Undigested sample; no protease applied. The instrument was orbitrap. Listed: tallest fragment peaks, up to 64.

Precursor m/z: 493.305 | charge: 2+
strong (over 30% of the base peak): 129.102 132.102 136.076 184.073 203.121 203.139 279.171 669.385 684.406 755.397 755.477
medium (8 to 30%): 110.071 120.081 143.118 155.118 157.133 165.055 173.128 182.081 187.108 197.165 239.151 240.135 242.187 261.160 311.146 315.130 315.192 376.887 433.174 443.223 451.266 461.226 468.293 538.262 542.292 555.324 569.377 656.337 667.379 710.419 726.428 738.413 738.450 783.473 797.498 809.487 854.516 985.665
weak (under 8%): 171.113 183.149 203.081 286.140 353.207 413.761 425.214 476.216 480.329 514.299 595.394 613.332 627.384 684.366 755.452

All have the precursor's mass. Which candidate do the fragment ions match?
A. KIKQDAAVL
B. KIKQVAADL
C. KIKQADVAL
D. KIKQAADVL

C = KIKQADVAL.

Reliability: 0.99
Assignments:
132.102 → y1
203.139 → y2
242.187 → b2
286.140 → ADV internal
315.130 → QAD internal
443.223 → KQAD internal
480.329 → b4-H2O
569.377 → b5
667.379 → b6-NH3
684.406 → b6
755.477 → a7
783.473 → b7
854.516 → b8